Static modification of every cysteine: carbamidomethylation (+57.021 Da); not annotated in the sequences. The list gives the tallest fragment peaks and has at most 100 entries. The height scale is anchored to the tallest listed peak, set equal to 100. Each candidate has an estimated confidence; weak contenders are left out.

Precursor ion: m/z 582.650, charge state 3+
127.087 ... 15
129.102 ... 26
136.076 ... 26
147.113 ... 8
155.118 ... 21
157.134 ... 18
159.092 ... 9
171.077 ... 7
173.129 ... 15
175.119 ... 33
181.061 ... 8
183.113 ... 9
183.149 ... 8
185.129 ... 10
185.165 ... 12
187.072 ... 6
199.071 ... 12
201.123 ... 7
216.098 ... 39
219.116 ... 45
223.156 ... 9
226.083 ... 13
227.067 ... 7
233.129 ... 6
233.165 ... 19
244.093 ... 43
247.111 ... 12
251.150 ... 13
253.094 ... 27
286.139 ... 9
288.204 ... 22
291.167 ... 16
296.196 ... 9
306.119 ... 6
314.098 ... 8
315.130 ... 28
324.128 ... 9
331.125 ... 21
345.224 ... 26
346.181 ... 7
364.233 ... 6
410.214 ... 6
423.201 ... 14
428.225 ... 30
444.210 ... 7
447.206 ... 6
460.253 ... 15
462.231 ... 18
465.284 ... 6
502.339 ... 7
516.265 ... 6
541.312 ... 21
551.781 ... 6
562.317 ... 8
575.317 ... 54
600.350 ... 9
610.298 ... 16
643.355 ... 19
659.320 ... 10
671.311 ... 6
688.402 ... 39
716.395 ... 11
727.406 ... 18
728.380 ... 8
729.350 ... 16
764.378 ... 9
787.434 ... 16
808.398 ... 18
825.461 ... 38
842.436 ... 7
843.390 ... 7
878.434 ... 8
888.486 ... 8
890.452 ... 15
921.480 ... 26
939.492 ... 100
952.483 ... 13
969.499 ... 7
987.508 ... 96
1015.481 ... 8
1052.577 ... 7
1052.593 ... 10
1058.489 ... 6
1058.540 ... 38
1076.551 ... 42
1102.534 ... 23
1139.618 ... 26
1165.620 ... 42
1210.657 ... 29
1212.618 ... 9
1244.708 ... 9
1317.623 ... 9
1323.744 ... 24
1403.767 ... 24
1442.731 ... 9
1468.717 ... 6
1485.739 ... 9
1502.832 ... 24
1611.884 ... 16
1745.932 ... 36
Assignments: 175.119 -> y1, 462.231 -> y4, 575.317 -> y5, 688.402 -> y6, 825.461 -> y7, 1052.577 -> y10, 1139.618 -> y11, 1210.657 -> y12, 1323.744 -> y13, 253.094 -> b2, 324.128 -> b3, 423.201 -> b4, 808.398 -> b9, 921.480 -> b10, 1058.540 -> b11, 306.119 -> b3-H2O, 1745.932 -> precursor, 216.098 -> internal-ASG, 286.139 -> internal-DAV, 364.233 -> internal-LHI
Putative peptide: HDAVLASGGLHIIGTER
Confidence: firm
Modifications: none
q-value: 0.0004
Organism: Enterobacter cloacae
Precursor neutral mass: 1744.928 Da

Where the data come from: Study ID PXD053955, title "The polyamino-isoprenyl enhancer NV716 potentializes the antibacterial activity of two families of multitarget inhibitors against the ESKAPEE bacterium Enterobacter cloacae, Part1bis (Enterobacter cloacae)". The origin of the sample is Enterobacter cloacae. Recorded for this sample: strain: ATCC 23355; material: cell lysate; extract: streptavidin enrichment of click-labelled proteins. Enzyme used for proteolysis: trypsin. The instrument in this experiment was Q Exactive Plus. Fragments with a clear isotope pattern were recalculated as singly charged ions.